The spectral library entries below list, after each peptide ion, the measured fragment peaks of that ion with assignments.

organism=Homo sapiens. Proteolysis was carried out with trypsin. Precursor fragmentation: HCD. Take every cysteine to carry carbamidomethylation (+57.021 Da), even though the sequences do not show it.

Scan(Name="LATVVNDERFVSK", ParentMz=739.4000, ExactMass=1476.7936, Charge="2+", mass_to_charge=[101.071,102.055,110.071,115.087,120.081,127.086,129.065,129.102,130.086,136.075,141.102,147.112,155.081,155.118,157.096,157.133,158.092,159.076,169.097,171.148,173.091,173.128,175.119,183.113,185.093,185.128,185.164,201.123,204.134,212.102,213.159,216.097,226.118,226.155,234.144,240.134,242.149,244.165,254.149,268.165,286.175,297.190,301.186,339.238,367.234,375.234,547.283,637.330,639.661,661.572,662.007,681.299,726.371,747.411,765.425,790.370,880.447,977.459,994.493,1022.416,1086.404,1093.560,1192.617,1293.659], h=[1361,1352,2544,821,2023,956,1175,9999,2395,3249,436,2553,1672,1102,529,2450,702,427,838,656,1257,4209,2304,889,570,3820,869,2270,1082,1172,760,610,1053,770,2417,883,762,977,1174,4289,3120,905,1765,1410,1559,758,1113,902,721,688,644,954,1209,421,3286,1142,1620,932,4174,1390,643,4838,1277,972], assignment=["","E immonium","","","F immonium","","","y1-H2O","y1-NH3","","","y1","internal AT-H2O","","","a2","","","","","internal AT","internal TV-CO","","internal TV-H2O","","b2","","internal TV","","","","","","","y2","","","","","b3-H2O","b3","","","","b4-H2O","","y9 2+","","","","","","","y6-H2O","y6","","y7","y8-NH3","y8","","","y9","y10",""])
Est. probability: 0.90

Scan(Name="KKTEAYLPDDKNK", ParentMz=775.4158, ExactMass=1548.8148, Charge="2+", mass_to_charge=[121.310,125.048,129.102,250.697,257.197,261.157,389.252,500.198,504.280,699.332,702.863,706.382,711.367,716.362,717.353,721.394,766.411,766.903,811.702,829.432,834.471,957.544,992.520,992.970,1046.548,1063.542,1293.640,1318.571], h=[911,1032,9999,946,3441,4449,1409,1593,2289,1214,1888,1232,4985,8687,1284,1576,5943,9261,1517,1611,5612,1366,2100,1259,1772,1618,4490,1199], assignment=["","","y1-H2O","","b2","y2","y3","","y4","y6-NH3","y12-NH3 2+","","y12 2+","y6","","b6","precursor-H2O 2+","precursor-NH3 2+","","y7","b7","","y8","","b9","y9","y11",""])
Est. probability: 0.99

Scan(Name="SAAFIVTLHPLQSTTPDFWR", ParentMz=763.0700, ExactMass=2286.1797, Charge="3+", mass_to_charge=[110.072,120.081,131.082,136.076,159.076,159.089,175.119,185.092,191.118,201.124,212.104,219.113,223.156,227.175,230.113,233.164,251.150,261.159,267.149,284.010,295.144,298.174,332.162,332.197,339.199,349.189,352.196,359.170,377.181,389.183,403.226,423.272,451.267,488.668,508.268,536.355,564.349,641.052,643.379,671.325,674.837,720.344,733.861,734.359,742.861,766.398,771.185,817.437,821.391,849.935,890.461,899.464,899.977,956.003,995.499,1009.478,1010.464,1029.540,1065.068,1132.623,1176.005,1347.671,1484.726,1485.704], h=[2925,6440,3816,784,5566,586,932,1784,2125,762,495,876,355,534,7807,937,428,571,839,371,2140,496,1368,751,433,1821,878,644,2602,649,389,1697,1776,434,3254,595,759,442,563,519,515,3789,1481,1794,856,3806,448,3083,711,883,605,3908,5039,3401,680,1734,1462,1747,792,931,571,9999,900,598], assignment=["H immonium","F immonium","a2","","b2","W immonium","y1","","internal AF-CO","internal VT","b3-H2O","internal AF","internal LH-CO","","b3","internal FI-CO","internal LH","internal FI","","","","","","internal AFI","","a4","internal TLH","b4-H2O","b4","","","","internal VTLH","","y3","","","","","","","y5","y12-H2O 2+","y12-NH3 2+","y12 2+","","","","y6","y14 2+","b17 2+","y15 2+","","y16 2+","","y8","","y17 2+","y18 2+","","","y11","y12",""])
Est. probability: 0.99